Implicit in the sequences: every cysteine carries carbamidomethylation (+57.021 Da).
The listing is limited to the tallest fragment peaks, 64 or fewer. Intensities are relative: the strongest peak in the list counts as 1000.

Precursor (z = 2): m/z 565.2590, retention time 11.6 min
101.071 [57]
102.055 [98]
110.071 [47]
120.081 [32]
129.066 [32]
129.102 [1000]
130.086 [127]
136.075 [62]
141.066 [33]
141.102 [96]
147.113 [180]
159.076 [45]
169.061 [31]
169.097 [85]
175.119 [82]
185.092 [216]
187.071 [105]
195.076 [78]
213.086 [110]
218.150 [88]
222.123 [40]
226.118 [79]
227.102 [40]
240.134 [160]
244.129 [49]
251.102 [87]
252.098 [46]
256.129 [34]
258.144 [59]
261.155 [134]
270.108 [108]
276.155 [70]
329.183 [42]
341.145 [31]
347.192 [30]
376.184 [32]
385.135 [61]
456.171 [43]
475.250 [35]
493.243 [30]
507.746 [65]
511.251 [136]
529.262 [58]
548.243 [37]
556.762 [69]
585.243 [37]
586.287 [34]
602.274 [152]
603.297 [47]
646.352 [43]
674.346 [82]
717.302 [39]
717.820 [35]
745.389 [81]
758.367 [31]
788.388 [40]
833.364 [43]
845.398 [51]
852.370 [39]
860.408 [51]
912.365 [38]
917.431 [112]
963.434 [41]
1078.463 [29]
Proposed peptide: DPGDAAQQEAK
Probability correct: 99%
PTMs: none; Calculated monoisotopic mass: 1128.5047 Da; Precursor error: -1.1 ppm; Explained intensity: 54%; Bond coverage: 9 of 10; Protein: Programmed cell death protein 5 (PDCD5, O14737); Residues: 23-33; Organism: Homo sapiens; Precursor neutral mass: 1128.503 Da
Interpreted peaks:
101.071: immonium Q
102.055: immonium E
129.102: y1-H2O+
130.086: y1-NH3+
147.113: y1+
185.092: a2+
195.076: b2-H2O+
213.086: b2+
218.150: y2+
252.098: b3-H2O+
270.108: b3+
329.183: y3-H2O+
341.145: internal-PGDA
347.192: y3+
385.135: b4+
456.171: b5+
475.250: y4+
507.746: y10++
586.287: y5-NH3+
674.346: y6+
745.389: y7+
860.408: y8+
912.365: b9+
917.431: y9+

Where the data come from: The sample was sourced from Homo sapiens. Peptide fragmentation: HCD.